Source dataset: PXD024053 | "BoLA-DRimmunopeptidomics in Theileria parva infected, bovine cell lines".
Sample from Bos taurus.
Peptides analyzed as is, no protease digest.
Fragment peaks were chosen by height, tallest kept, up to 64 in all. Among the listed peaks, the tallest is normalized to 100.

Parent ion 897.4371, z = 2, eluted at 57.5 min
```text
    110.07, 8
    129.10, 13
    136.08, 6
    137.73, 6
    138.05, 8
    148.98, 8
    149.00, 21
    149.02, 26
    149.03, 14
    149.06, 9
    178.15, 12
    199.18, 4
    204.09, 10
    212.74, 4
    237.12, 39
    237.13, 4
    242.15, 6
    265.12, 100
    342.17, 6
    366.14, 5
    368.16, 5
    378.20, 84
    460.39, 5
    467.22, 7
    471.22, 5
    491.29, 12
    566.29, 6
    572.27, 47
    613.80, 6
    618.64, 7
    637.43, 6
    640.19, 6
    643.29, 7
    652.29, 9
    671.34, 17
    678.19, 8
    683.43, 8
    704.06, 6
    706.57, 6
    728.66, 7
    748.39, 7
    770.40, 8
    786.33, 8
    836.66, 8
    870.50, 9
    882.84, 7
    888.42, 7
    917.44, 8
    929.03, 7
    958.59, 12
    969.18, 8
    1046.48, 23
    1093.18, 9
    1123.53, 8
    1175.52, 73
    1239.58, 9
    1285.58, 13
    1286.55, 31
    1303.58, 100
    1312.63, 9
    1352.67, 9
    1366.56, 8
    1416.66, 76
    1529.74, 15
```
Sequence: TYIIQEEM(+15.99)VVTEHVS [firm]
Theoretical neutral mass: 1792.8553 Da
Precursor error: +2.4 ppm
Matched intensity: 72%
Backbone bonds with an ion: 11 of 14
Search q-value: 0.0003
From protein: Integral membrane protein 2C (ITM2C, A2VDN0)
Location: 199-213
Organism: Bos taurus
Order not fixed by the main ion series: T1-Y2, H13-S15
Fragment ions:
```text
    110.07, 8 (immonium H)
    129.10, 13 (none)
    136.08, 6 (immonium Y)
    137.73, 6 (none)
    138.05, 8 (none)
    148.98, 8 (none)
    149.00, 21 (none)
    149.02, 26 (none)
    149.03, 14 (none)
    149.06, 9 (none)
    178.15, 12 (none)
    199.18, 4 (none)
    204.09, 10 (none)
    212.74, 4 (none)
    237.12, 39 (a2)
    237.13, 4 (int(HV))
    242.15, 6 (int(IQ))
    265.12, 100 (b2)
    342.17, 6 (y3)
    366.14, 5 (none)
    368.16, 5 (int(TEH))
    378.20, 84 (b3)
    460.39, 5 (none)
    467.22, 7 (int(VTEH))
    471.22, 5 (y4)
    491.29, 12 (b4)
    566.29, 6 (none)
    572.27, 47 (y5)
    613.80, 6 (none)
    618.64, 7 (none)
    637.43, 6 (none)
    640.19, 6 (none)
    643.29, 7 (y11-H2O²⁺)
    652.29, 9 (y11²⁺)
    671.34, 17 (y6)
    678.19, 8 (none)
    683.43, 8 (none)
    704.06, 6 (none)
    706.57, 6 (none)
    728.66, 7 (none)
    748.39, 7 (b6)
    770.40, 8 (y7)
    786.33, 8 (none)
    836.66, 8 (none)
    870.50, 9 (none)
    882.84, 7 (none)
    888.42, 7 (parent-H2O²⁺)
    917.44, 8 (y8)
    929.03, 7 (none)
    958.59, 12 (none)
    969.18, 8 (none)
    1046.48, 23 (y9)
    1093.18, 9 (none)
    1123.53, 8 (b9)
    1175.52, 73 (y10)
    1239.58, 9 (y11-CH4SO)
    1285.58, 13 (y11-H2O)
    1286.55, 31 (y11-NH3)
    1303.58, 100 (y11)
    1312.63, 9 (none)
    1352.67, 9 (y12-CH4SO)
    1366.56, 8 (none)
    1416.66, 76 (y12)
    1529.74, 15 (y13)
```